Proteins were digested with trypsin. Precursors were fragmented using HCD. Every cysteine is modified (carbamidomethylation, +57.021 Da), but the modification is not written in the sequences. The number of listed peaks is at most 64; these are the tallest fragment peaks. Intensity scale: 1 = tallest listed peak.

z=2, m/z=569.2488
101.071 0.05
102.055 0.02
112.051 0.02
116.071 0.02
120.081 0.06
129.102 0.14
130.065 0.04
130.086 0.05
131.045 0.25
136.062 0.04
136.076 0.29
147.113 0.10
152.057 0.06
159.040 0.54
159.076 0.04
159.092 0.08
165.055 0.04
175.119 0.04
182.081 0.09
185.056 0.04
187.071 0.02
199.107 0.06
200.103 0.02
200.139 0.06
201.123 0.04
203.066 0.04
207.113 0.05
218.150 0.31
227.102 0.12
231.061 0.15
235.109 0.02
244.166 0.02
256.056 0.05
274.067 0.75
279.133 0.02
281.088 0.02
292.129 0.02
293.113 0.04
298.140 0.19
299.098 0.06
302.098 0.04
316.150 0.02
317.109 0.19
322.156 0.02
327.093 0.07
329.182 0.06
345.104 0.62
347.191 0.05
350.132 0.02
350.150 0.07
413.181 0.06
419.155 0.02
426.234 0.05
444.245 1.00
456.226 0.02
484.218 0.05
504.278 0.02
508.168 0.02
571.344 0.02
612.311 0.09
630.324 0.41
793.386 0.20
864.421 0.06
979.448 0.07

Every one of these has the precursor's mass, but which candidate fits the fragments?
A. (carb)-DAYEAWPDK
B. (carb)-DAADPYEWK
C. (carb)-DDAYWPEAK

Result: C, (carb)-DDAYWPEAK. Count the b and y ions that match: 3 for A, 3 for B and 12 for C.

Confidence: firm, 99%
Assigned peaks: 102.055: imm E; 129.102: y1-H2O; 130.086: y1-NH3; 131.045: a1; 136.076: imm Y; 147.113: y1; 159.040: b1; 159.076: DA-CO internal; 159.092: imm W; 187.071: DA internal; 199.107: PE-CO internal; 200.139: y2-H2O; 201.123: y2-NH3; 207.113: AY-CO internal; 218.150: y2; 227.102: PE internal; 235.109: AY internal; 256.056: b2-H2O; 274.067: b2; 298.140: PEA internal; 317.109: a3; 322.156: YW-CO internal; 327.093: b3-H2O; 329.182: y3-H2O; 345.104: b3; 347.191: y3; 350.132: DAY internal; 350.150: YW internal; 413.181: WPE internal; 426.234: y4-H2O; 444.245: y4; 484.218: WPEA internal; 508.168: b4; 612.311: y5-H2O; 630.324: y5; 793.386: y6; 864.421: y7; 979.448: y8